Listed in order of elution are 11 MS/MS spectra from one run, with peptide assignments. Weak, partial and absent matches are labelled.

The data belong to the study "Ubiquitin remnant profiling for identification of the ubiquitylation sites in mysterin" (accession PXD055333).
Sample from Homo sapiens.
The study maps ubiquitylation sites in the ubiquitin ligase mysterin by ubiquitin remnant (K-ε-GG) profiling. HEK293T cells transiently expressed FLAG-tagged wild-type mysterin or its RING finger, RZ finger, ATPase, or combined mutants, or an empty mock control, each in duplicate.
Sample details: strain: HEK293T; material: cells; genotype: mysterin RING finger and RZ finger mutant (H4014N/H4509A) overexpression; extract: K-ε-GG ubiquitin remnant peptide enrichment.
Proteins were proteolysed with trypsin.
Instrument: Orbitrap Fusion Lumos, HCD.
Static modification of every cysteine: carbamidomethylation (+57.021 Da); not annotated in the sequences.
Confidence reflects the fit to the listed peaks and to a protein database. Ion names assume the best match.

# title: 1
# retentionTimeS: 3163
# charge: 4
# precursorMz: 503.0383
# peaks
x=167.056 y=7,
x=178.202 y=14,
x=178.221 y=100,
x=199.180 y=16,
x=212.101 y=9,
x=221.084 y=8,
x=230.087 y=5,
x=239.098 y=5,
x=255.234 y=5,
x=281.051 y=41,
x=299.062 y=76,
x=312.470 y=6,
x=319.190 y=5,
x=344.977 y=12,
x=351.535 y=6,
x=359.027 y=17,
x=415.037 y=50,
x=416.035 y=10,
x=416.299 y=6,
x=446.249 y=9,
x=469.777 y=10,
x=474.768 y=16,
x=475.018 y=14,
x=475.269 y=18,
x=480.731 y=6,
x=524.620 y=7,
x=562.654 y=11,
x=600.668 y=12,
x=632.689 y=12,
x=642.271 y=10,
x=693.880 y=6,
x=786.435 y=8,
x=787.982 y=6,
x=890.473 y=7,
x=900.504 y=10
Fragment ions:
416.299,y3 +LKR
693.880,y10++
786.435,y12++ +GK
632.689,y15+++ +PNL
474.768,y15++++
475.018,y15++++ isotope
475.269,y15++++ 2nd isotope
ID: LPNLGKHEK(gg)FSEVLKR (prob. 65%); else LPNLGK(gg)HEKFSEVLKR (prob. 15%); else LPNLGKHEKFSEVLK(gg)R (prob. 10%)

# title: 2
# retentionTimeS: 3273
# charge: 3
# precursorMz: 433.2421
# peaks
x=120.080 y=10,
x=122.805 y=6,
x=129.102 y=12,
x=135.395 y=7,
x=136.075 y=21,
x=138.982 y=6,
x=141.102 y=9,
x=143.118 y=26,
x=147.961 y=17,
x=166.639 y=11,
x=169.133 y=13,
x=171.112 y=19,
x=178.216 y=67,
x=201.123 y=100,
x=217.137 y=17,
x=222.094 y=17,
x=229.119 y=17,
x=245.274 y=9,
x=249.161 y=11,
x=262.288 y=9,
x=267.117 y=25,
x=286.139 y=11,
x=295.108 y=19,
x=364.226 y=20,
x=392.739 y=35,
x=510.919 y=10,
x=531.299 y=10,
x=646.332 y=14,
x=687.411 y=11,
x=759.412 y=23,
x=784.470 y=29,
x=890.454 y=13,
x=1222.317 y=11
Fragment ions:
687.411,y5
784.470,y6 +P
392.739,y6++
229.119,b2 +DL
286.139,b3 +G
129.102,y1-H2O
201.123,a2
ID: DLGLDPGK(gg)QIK (prob. 85%)

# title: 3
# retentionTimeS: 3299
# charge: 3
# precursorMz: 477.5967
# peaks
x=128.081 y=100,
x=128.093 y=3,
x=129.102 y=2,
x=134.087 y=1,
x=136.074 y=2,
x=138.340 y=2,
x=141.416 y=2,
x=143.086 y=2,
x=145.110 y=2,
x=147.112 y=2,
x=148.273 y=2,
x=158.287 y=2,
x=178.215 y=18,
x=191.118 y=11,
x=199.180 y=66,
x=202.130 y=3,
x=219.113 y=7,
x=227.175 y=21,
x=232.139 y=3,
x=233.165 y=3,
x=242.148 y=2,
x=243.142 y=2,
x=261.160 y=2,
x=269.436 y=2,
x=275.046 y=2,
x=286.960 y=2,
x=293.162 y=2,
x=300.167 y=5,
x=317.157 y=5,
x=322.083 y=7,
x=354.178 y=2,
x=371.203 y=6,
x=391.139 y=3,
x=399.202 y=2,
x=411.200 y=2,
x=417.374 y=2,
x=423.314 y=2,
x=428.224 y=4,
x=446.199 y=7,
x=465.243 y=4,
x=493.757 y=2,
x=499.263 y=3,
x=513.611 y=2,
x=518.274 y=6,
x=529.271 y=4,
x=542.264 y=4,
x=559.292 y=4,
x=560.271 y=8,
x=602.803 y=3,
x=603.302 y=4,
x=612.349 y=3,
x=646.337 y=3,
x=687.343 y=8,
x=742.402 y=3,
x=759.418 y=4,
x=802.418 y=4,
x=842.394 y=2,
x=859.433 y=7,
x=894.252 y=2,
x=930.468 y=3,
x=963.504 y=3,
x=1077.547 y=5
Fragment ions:
147.112,y1 +K
261.160,y2 +N
243.142,b2 +NK
371.203,b3 +Q
742.402,b6 +WGK
529.271,b9++ +DSL
129.102,y1-H2O
354.178,b3-NH3
ID: NKQWGKDSLLNK (prob. 90%)

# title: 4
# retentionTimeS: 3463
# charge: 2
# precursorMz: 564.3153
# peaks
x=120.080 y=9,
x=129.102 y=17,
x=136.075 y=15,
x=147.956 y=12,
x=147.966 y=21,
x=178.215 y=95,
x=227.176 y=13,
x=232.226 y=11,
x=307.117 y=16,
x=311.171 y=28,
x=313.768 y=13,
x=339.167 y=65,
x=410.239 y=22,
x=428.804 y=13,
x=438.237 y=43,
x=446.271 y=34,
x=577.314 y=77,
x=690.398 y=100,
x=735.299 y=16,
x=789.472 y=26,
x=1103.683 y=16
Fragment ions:
446.271,y3 +GK(gg)K
577.314,y4 +M
690.398,y5 +I
789.472,y6 +V
339.167,b3 +(pyro)-QNL
438.237,b4 +V
129.102,y1-H2O
311.171,a3
410.239,a4
ID: (pyro)-QNLVIMGK(gg)K (prob. 98%)

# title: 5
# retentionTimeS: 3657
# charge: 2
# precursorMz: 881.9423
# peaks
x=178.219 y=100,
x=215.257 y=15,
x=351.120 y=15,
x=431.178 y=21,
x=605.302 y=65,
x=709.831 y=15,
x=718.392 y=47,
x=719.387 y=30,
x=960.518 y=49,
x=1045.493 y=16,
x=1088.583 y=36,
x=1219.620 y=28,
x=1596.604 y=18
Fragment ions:
605.302,y5
718.392,y6 +I
960.518,y7 +K(gg)
1088.583,y8 +Q
1219.620,y9 +M
431.178,b4
1045.493,b8
ID: ISDDLMQK(gg)ISTQNR (prob. 90%)

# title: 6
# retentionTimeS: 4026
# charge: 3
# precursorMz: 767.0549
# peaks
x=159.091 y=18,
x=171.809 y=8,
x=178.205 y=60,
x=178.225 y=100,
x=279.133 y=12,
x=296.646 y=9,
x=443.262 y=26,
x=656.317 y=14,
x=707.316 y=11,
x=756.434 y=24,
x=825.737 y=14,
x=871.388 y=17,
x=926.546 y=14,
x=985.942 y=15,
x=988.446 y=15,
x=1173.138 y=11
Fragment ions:
443.262,y4
756.434,y6 +AK(gg)
926.546,y8 +AV
988.446,b11
159.091,Imm-W
ID: MGVSGPSGSDLWAGAAVAK(gg)PQAK (prob. 60%)

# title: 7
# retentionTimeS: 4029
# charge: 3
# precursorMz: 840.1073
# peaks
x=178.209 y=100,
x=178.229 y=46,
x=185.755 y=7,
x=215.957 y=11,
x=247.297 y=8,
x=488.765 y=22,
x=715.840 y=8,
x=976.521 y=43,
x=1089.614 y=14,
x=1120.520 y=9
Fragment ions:
976.521,y7
488.765,y7++
1089.614,y8 +I
ID: GIPHSASPVSPDGVQIPLK(gg)EYGR (prob. 60%)

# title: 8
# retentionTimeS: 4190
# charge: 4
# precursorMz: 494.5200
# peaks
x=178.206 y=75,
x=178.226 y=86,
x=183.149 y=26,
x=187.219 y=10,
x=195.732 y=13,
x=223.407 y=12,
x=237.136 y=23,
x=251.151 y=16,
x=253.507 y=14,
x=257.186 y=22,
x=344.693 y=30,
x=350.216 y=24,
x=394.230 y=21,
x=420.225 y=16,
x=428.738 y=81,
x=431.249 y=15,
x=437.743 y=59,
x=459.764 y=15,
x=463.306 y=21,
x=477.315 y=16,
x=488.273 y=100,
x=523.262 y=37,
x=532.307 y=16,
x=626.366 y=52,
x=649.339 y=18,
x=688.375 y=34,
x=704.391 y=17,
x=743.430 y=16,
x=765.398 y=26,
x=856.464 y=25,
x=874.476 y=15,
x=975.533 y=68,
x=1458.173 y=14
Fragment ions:
523.262,y4
765.398,y5 +K(gg)
975.533,y7 +PL
488.273,y7++
237.136,b2 +VH
350.216,b3 +I
463.306,b4 +L
626.366,b5 +Y
ID: VHILYVGSMPLK(gg)NSFR (prob. 90%)

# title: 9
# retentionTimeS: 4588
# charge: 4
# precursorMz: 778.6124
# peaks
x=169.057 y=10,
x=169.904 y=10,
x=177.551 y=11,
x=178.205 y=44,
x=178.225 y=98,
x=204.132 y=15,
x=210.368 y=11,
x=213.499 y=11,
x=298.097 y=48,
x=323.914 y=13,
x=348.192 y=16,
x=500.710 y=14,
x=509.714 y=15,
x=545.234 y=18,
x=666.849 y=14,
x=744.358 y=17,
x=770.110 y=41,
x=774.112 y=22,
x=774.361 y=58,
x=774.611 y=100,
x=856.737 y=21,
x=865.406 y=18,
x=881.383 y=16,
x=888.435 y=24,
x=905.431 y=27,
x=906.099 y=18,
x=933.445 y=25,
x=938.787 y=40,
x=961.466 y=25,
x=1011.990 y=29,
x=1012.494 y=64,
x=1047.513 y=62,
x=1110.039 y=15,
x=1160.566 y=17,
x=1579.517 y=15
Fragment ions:
204.132,y2 +GK
348.192,y4 +SG
961.466,y17++
1011.990,y18++ +T
1047.513,y19++ +A
744.358,y20+++ +H
938.787,y25+++
298.097,b2 +CH
509.714,b8++
545.234,b9++ +A
500.710,b8-H2O++
774.112,precursor-H2O++++
774.361,precursor-NH3++++
774.611,precursor-NH3++++ isotope
1012.494,y18++ isotope
ID: CHTFTFSHATFCGPVRPYFSLSYSGGK (prob. 90%)

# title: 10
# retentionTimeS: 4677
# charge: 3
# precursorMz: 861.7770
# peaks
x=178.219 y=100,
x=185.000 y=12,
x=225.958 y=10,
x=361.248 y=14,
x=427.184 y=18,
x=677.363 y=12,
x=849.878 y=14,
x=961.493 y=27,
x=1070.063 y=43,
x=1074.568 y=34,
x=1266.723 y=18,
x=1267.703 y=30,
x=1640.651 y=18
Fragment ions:
361.248,y3 +TLK
961.493,y9
1074.568,y10 +L
1070.063,y19++
427.184,b4-H2O
ID: IDDTPVDDPSLK(gg)VLVANNSDTLK (prob. 60%)

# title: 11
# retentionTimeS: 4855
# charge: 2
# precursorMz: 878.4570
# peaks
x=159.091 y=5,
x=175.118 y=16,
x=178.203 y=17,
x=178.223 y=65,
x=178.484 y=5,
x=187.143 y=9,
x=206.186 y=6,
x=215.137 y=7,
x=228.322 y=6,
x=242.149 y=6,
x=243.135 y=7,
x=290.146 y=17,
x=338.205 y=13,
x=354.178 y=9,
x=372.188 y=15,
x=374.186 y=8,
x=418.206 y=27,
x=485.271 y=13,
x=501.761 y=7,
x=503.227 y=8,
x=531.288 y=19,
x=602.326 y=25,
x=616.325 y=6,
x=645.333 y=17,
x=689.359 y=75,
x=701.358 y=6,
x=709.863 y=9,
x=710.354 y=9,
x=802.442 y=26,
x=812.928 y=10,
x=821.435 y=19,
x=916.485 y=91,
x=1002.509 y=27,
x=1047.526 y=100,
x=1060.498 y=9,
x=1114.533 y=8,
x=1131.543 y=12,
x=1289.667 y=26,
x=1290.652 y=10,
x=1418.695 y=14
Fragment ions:
175.118,y1 +R
290.146,y2 +D
418.206,y3 +Q
531.288,y4 +I
602.326,y5 +A
689.359,y6 +S
802.442,y7 +L
916.485,y8 +N
1047.526,y9 +M
1289.667,y10 +K(gg)
645.333,y10++
1418.695,y11 +E
709.863,y11++
338.205,b3 +(pyro)-QLI
215.137,IE-CO internal
242.149,IQ internal
243.135,IE internal
354.178,EK(gg)-H2O internal
372.188,EK(gg) internal
374.186,K(gg)M internal
485.271,IEK(gg) internal
503.227,EK(gg)M internal
ID: (pyro)-QLIEK(gg)MNLSAIQDR (prob. 99%)